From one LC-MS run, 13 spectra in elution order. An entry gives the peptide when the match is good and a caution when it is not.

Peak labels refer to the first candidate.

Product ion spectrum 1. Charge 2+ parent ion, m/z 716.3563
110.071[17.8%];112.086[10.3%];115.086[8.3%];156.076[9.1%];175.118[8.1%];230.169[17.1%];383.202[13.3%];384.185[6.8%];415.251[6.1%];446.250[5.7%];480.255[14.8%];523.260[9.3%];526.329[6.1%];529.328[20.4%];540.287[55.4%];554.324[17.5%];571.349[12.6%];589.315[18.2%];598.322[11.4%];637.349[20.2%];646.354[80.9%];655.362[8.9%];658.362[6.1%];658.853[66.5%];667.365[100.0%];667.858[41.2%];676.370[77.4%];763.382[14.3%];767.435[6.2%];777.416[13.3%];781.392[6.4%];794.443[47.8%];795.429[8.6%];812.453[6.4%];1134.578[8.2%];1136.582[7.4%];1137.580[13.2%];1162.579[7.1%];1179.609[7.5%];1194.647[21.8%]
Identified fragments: 175.12: y1 +R, 540.29: y6, 415.25: b3 +(tmt)-GAG, 571.35: b4 +R, 523.26: y6-NH3, 763.38: y9-H3PO4, 554.32: b4-NH3, 794.44: b7-H3PO4, 446.25: b8-H3PO4++, 667.37: prec-H3PO4++, 112.09: imm. R-NH3, 230.17: cleaved tag
Candidate: (tmt)-GAGRPGS(ph)PPGGGR, very likely, 90%
Explained intensity: 36%
Source protein: Cytochrome P450 27C1 (CYP27C1, Q4G0S4)
Protein positions: 52-64
Species: Homo sapiens

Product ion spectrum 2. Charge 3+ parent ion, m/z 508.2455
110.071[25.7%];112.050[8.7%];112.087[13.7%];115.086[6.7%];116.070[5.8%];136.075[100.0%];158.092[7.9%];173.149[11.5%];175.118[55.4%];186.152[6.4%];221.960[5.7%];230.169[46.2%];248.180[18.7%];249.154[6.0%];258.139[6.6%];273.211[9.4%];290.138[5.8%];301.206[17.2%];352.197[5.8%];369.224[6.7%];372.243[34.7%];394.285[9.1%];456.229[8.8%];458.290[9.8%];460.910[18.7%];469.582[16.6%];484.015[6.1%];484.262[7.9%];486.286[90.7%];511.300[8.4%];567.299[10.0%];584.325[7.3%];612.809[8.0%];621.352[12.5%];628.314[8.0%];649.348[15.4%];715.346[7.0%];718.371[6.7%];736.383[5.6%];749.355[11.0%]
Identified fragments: 175.12: y1 +R, 301.21: b1 +(tmt)-A, 372.24: b2 +A, 486.29: b3 +N, 649.35: b4 +Y, 736.38: b5 +S, 158.09: y1-NH3, 718.37: b5-H2O, 273.21: a1, 458.29: a3, 621.35: a4, 112.09: imm. R-NH3, 136.08: imm. Y, 230.17: cleaved tag
Candidate: (tmt)-AANYSSTS(ph)TRR, long shot, 35% or (tmt)-AANYSST(ph)STRR, long shot, 20% or (tmt)-AANYSS(ph)TSTRR, long shot, 20% or (tmt)-AANYSSTST(ph)RR, long shot, 20%
Source protein: Transmembrane protein 43 (TMEM43, Q9BTV4)
Protein positions: 2-12
Species: Homo sapiens

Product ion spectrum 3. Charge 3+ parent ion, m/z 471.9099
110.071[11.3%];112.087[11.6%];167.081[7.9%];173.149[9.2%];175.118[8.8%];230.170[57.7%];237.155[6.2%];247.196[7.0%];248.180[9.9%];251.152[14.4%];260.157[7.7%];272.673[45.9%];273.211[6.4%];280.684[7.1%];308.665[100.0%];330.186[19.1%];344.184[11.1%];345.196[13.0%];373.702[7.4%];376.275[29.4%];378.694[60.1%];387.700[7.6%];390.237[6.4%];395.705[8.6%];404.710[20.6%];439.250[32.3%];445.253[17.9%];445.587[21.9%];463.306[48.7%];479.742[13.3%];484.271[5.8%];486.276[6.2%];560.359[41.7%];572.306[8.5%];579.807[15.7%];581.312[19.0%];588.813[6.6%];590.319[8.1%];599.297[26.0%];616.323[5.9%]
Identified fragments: 376.28: y1 +K(tmt), 463.31: y2 +S, 560.36: y3 +P, 280.68: y3++, 345.20: b1 +(tmt)-D, 251.15: b2++ +R, 616.32: b3 +D, 308.67: b3++, 344.18: b4++ +A, 486.28: y7-H3PO4++, 484.27: b2-NH3, 599.30: b3-NH3, 378.69: b5-H3PO4++, 439.25: prec-H3PO4+++, 112.09: imm. R-NH3, 230.17: cleaved tag
Candidate: (tmt)-DRDAS(ph)PSK(tmt), near certain, 99%
Explained intensity: 61%
Source protein: Probable ATP-dependent RNA helicase DDX23 (DDX23, Q9BUQ8)
Protein positions: 10-17
Species: Homo sapiens

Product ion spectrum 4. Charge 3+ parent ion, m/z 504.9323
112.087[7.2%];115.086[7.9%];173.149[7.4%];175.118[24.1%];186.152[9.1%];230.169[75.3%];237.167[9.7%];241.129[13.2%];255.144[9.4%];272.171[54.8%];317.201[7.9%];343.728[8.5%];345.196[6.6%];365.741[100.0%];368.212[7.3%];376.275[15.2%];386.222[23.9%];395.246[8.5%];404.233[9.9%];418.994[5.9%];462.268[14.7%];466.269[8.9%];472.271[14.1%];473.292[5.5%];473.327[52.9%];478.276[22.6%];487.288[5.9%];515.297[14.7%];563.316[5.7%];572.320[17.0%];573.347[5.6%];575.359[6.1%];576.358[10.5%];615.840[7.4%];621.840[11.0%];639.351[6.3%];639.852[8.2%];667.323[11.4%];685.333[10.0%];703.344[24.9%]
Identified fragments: 376.28: y1 +K(tmt), 473.33: y2 +P, 237.17: y2++, 365.74: y4++ +TR, 515.30: y7++ +PSD, 317.20: b1 +(tmt)-S, 386.22: b2-H3PO4, 685.33: b5-H3PO4, 472.27: prec-H3PO4+++, 112.09: imm. R-NH3, 230.17: cleaved tag
Candidate: (tmt)-SS(ph)PSDTRPK(tmt), very likely, 90% or (tmt)-SSPS(ph)DTRPK(tmt), long shot, 5%
Explained intensity: 49%
Source protein: PHD finger protein 6 (PHF6, Q8IWS0)
Protein positions: 203-211
Species: Homo sapiens

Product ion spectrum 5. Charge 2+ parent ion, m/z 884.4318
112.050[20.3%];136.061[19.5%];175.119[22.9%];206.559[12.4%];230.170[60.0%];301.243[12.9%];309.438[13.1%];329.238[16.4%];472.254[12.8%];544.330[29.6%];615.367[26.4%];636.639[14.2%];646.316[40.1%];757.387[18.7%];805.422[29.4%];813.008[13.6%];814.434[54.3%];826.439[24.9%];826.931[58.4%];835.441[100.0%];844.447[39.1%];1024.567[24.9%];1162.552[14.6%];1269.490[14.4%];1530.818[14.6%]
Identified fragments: 175.12: y1 +R, 646.32: y6, 329.24: b1 +(tmt)-V, 544.33: b4 +GSA, 615.37: b5 +A, 1024.57: b9-H3PO4, 301.24: a1, 835.44: prec-H3PO4++, 230.17: cleaved tag
Candidate: (tmt)-VGSAAPSRS(ph)PSETGR, very likely, 85%
Explained intensity: 47%
Source protein: Protein FAM8A1 (FAM8A1, Q9UBU6)
Protein positions: 221-235
Species: Homo sapiens

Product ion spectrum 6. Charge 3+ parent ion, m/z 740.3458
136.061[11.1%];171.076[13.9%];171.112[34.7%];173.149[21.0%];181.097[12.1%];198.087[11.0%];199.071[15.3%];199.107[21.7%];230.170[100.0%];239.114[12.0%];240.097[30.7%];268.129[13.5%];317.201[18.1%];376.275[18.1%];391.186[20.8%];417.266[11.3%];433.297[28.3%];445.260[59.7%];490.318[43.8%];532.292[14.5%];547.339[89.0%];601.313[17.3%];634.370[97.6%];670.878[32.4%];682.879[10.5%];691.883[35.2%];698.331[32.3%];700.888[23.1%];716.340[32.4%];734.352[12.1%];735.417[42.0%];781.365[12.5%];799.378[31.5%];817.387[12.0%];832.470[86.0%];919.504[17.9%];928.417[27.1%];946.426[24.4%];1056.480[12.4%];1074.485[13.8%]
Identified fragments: 376.28: y1 +K(tmt), 433.30: y2 +G, 490.32: y3 +G, 547.34: y4 +G, 634.37: y5 +S, 735.42: y6 +T, 832.47: y7 +P, 919.50: y8 +S, 317.20: b1 +(tmt)-S, 445.26: b2 +Q, 532.29: b3 +S, 734.35: b5 +SD, 601.31: b4-H2O, 716.34: b5-H2O, 817.39: b6-H3PO4, 946.43: b7-H3PO4, 1074.49: b8-H3PO4, 417.27: a2, 171.11: int(PT-CO), 181.10: int(PT-H2O), 199.11: int(PT), 230.17: cleaved tag
Candidate: (tmt)-SQSSDT(ph)EQQSPTSGGGK(tmt), very likely, 90% or (tmt)-SQSS(ph)DTEQQSPTSGGGK(tmt), long shot, 5%
Explained intensity: 69%
Source protein: Eukaryotic translation initiation factor 4B (EIF4B, P23588)
Protein positions: 495-511
Species: Homo sapiens

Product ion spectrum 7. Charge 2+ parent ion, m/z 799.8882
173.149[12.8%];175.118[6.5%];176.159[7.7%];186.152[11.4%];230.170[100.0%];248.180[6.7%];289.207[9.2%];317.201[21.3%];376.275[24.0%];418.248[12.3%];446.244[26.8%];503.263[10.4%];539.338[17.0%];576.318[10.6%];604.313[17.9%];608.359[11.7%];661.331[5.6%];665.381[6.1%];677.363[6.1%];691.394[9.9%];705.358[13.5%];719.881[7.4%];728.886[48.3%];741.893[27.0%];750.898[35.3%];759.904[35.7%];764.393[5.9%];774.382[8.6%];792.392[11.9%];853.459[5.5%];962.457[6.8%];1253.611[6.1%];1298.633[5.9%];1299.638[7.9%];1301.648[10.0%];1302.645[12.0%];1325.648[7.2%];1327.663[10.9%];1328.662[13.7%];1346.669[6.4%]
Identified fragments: 376.28: y1 +K(tmt), 539.34: y2 +Y, 317.20: b1 +(tmt)-S, 446.24: b2 +E, 503.26: b3 +G, 604.31: b4 +T, 705.36: b5 +T, 792.39: b6 +S, 608.36: y3-H3PO4, 774.38: b6-H2O, 962.46: b8-H3PO4, 289.21: a1, 418.25: a2, 576.32: a4, 677.36: a5, 764.39: a6, 750.90: prec-H3PO4++, 230.17: cleaved tag
Candidate: (tmt)-SEGTTSTS(ph)YK(tmt), very likely, 95%
Explained intensity: 56%
Source protein: Palmitoyltransferase ZDHHC5 (ZDHHC5, Q9C0B5)
Protein positions: 448-457
Species: Homo sapiens

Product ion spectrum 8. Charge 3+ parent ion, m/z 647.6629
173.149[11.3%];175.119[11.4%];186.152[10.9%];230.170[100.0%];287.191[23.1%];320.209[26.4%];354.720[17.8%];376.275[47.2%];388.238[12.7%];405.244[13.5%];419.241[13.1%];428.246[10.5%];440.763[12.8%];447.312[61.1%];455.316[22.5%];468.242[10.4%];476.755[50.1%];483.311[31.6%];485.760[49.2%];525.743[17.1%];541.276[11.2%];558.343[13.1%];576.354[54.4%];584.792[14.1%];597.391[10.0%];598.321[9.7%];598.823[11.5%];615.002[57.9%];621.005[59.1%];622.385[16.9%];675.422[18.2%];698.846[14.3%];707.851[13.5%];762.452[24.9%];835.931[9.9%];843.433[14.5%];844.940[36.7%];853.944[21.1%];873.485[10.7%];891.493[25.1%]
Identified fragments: 376.28: y1 +K(tmt), 447.31: y2 +A, 576.35: y3 +E, 675.42: y4 +V, 762.45: y5 +S, 891.49: y6 +E, 287.19: b1 +(tmt)-G, 483.31: b3 +PV, 320.21: b4++ +R, 525.74: b7++ +S(ph)ED, 558.34: y3-H2O, 873.49: y6-H2O, 622.39: b4-NH3, 354.72: b5-H3PO4++, 419.24: b6-H3PO4++, 476.76: b7-H3PO4++, 541.28: b8-H3PO4++, 584.79: b9-H3PO4++, 698.85: b11-H3PO4++, 455.32: a3, 615.00: prec-H3PO4+++, 230.17: cleaved tag
Candidate: (tmt)-GPVRS(ph)EDESVEAK(tmt), near certain, 99%
Explained intensity: 67%
Source protein: Histone-lysine N-methyltransferase 2B (KMT2B, Q9UMN6)
Protein positions: 840-852
Species: Homo sapiens

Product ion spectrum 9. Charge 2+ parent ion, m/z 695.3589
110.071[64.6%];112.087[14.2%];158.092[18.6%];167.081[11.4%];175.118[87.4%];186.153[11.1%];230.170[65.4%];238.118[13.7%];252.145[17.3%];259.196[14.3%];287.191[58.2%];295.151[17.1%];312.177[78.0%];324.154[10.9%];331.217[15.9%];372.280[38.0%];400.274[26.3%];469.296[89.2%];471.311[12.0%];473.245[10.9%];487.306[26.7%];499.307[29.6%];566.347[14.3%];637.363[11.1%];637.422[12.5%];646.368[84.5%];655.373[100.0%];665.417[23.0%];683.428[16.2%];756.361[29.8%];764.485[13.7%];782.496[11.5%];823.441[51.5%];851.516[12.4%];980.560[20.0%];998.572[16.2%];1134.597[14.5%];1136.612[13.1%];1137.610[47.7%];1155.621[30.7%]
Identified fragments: 175.12: y1 +R, 312.18: y2 +H, 823.44: y7, 287.19: b1 +(tmt)-G, 400.27: b2 +I, 158.09: y1-NH3, 295.15: y2-NH3, 469.30: b3-H3PO4, 566.35: b4-H3PO4, 665.42: b5-H3PO4, 764.49: b6-H3PO4, 851.52: b7-H3PO4, 980.56: b8-H3PO4, 259.20: a1, 372.28: a2, 646.37: prec-H3PO4++, 110.07: imm. H, 112.09: imm. R-NH3, 230.17: cleaved tag
Candidate: (tmt)-GIS(ph)PVVSEHR, very likely, 90% or (tmt)-GISPVVS(ph)EHR, long shot, 5%
Explained intensity: 63%
Source protein: Ataxin-2 (ATXN2, Q99700)
Protein positions: 782-791
Species: Homo sapiens

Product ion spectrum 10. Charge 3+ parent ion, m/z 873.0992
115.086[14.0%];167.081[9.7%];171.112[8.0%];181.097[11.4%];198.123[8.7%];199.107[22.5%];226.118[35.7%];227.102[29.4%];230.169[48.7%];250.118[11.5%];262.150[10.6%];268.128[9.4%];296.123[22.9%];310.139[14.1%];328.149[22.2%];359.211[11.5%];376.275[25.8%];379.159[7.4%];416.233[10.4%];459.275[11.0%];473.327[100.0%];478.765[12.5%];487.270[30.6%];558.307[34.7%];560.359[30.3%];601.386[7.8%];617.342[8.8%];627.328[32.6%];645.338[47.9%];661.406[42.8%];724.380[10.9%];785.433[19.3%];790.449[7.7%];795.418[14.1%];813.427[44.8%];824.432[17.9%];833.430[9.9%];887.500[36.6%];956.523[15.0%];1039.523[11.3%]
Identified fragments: 376.28: y1 +K(tmt), 473.33: y2 +P, 560.36: y3 +S, 661.41: y4 +T, 790.45: y5 +E, 887.50: y6 +P, 359.21: b1 +(tmt)-E, 416.23: b2 +G, 487.27: b3 +A, 558.31: b4 +A, 645.34: b5 +S, 813.43: b7 +PA, 1039.52: b9 +PE, 956.52: y7-H3PO4, 478.77: y7-H3PO4++, 627.33: b5-H2O, 724.38: b6-H2O, 795.42: b7-H2O, 459.28: a3, 617.34: a5, 785.43: a7, 171.11: int(TP-CO), 181.10: int(TP-H2O), 198.12: int(PQ-CO), 199.11: int(TP), 226.12: int(PQ), 227.10: int(PE), 310.14: int(PET-H2O), 328.15: int(PET), 230.17: cleaved tag
Candidate: (tmt)-EGAASPAPETPQPTS(ph)PETSPK(tmt), very likely, 95%
Explained intensity: 86%
Source protein: Coiled-coil domain-containing protein 9 (CCDC9, Q9Y3X0)
Protein positions: 372-392
Species: Homo sapiens

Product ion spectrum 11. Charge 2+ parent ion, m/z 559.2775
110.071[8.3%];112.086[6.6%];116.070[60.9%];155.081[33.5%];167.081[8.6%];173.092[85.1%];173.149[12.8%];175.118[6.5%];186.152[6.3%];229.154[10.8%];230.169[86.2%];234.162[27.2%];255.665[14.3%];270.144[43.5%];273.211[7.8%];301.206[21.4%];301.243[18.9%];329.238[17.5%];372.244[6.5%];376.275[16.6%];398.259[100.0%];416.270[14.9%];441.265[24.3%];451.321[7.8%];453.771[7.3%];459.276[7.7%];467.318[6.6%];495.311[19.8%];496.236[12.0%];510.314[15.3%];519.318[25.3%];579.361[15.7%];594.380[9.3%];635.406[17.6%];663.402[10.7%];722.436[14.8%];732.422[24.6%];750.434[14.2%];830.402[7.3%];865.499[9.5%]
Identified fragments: 116.07: y1 +P, 173.09: y2 +G, 270.14: y3 +P, 329.24: b1 +(tmt)-V, 496.24: b2 +S(ph), 155.08: y2-H2O, 398.26: b2-H3PO4, 495.31: b3-H3PO4, 663.40: b5-H3PO4, 750.43: b6-H3PO4, 830.40: b6-H2O, 301.24: a1, 230.17: cleaved tag
Candidate: (tmt)-VS(ph)PPASPGP, very likely, 95%
Explained intensity: 59%
Source protein: Cyanocobalamin reductase / alkylcobalamin dealkylase (MMACHC, Q9Y4U1)
Protein positions: 274-282
Species: Homo sapiens

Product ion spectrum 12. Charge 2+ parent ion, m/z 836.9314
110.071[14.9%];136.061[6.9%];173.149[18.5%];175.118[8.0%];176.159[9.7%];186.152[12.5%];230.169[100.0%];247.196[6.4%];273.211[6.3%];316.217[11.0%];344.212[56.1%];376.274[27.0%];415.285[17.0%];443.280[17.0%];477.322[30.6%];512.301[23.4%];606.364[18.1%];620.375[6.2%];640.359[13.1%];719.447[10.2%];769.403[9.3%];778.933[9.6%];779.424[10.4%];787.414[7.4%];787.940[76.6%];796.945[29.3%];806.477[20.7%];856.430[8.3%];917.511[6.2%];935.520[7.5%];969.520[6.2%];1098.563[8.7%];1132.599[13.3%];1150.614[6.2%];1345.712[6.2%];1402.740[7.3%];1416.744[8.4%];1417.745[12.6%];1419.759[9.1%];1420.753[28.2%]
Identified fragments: 376.27: y1 +K(tmt), 477.32: y2 +T, 606.36: y3 +E, 719.45: y4 +L, 806.48: y5 +S, 935.52: y6 +E, 344.21: b1 +(tmt)-N, 443.28: b2 +V, 917.51: y6-H2O, 1132.60: y8-H3PO4, 512.30: b3-H3PO4, 640.36: b4-H3PO4, 769.40: b5-H3PO4, 856.43: b6-H3PO4, 969.52: b7-H3PO4, 1098.56: b8-H3PO4, 316.22: a1, 415.29: a2, 787.94: prec-H3PO4++, 230.17: cleaved tag
Candidate: (tmt)-NVS(ph)QESLETK(tmt), near certain, 99%
Explained intensity: 68%
Source protein: Telomere-associated protein RIF1 (RIF1, Q5UIP0)
Protein positions: 1871-1880
Species: Homo sapiens

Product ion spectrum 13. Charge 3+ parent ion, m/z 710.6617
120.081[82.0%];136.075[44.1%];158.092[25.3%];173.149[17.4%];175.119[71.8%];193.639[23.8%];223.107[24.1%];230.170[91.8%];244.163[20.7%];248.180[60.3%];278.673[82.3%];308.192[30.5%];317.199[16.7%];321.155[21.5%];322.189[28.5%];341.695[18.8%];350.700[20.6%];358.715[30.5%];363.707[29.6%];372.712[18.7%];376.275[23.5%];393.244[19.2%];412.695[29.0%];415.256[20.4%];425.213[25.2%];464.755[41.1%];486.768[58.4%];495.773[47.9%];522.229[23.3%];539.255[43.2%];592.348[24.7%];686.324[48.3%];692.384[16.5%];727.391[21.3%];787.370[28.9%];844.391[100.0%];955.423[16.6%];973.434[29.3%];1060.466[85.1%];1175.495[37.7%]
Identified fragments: 175.12: y1 +R, 425.21: y3 +SY, 539.26: y4 +N, 686.32: y5 +F, 787.37: y6 +T, 844.39: y7 +G, 973.43: y8 +E, 1060.47: y9 +S, 1175.50: y10 +D, 193.64: b1++ +(tmt)-R, 244.16: b2++ +T, 158.09: y1-NH3, 321.16: y2-NH3, 522.23: y4-NH3, 955.42: y8-H2O, 278.67: b3-H3PO4++, 322.19: b4-H3PO4++, 372.71: b5-H3PO4++, 412.70: b5-H2O++, 486.77: b7-H3PO4++, 120.08: imm. F, 136.08: imm. Y, 230.17: cleaved tag
Candidate: (tmt)-RTS(ph)STLDSEGTFNSYR, very likely, 85% or (tmt)-RTSS(ph)TLDSEGTFNSYR, long shot, 5% or (tmt)-RT(ph)SSTLDSEGTFNSYR, long shot, 5%
Explained intensity: 69%
Source protein: TBC1 domain family member 5 (TBC1D5, Q92609)
Protein positions: 41-56
Species: Homo sapiens

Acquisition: Source organism: Homo sapiens. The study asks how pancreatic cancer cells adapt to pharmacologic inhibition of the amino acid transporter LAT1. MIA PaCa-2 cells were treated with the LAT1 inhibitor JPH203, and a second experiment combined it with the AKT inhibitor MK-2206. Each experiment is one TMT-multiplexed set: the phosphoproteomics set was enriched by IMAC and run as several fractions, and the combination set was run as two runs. Cell lysates digested, labelled with tandem mass tags, phosphopeptides enriched by immobilized metal affinity chromatography (stepwise elution fractions); LC-MS/MS on a Q Exactive with MS2-based TMT quantitation. The proteins underwent trypsin digestion. Spectra were acquired on Q Exactive.